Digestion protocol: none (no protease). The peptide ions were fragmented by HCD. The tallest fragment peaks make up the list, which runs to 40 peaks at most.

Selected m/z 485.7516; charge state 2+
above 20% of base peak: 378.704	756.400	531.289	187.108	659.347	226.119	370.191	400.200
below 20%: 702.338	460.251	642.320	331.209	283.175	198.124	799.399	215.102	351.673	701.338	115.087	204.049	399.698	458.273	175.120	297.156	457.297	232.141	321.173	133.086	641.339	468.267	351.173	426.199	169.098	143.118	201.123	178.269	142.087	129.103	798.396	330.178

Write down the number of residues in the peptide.
Length: 9 residues.

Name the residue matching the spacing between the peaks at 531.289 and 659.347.
A gap of 128.058 fits glutamine (Q), residue mass 128.059.

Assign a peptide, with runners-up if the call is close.
DVPQAEVGR
Assignment confidence: 99%
Not ruled out: none found

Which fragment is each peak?
175.120 → y1 +R
232.141 → y2 +G
331.209 → y3 +V
460.251 → y4 +E
531.289 → y5 +A
659.347 → y6 +Q
330.178 → y6^2
756.400 → y7 +P
378.704 → y7^2
215.102 → b2 +DV
641.339 → y6-H2O
642.320 → y6-NH3
321.173 → y6-H2O^2
370.191 → y7-NH3^2
187.108 → a2
198.124 → int(PQ-CO)
226.119 → int(PQ)
297.156 → int(PQA)
426.199 → int(PQAE)

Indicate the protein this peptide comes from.
EP300-interacting inhibitor of differentiation 2 (EID2, Q8N6I1), residues 21 to 29.

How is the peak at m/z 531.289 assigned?
The signal at m/z 531.289 is annotated y5: the last 5 residues (AEVGR), charge 1+.

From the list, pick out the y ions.
y1, y2, y3, y4, y5, y6 and y7.

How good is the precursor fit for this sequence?
We calculate m/z 485.7513, so the error is +0.7 ppm.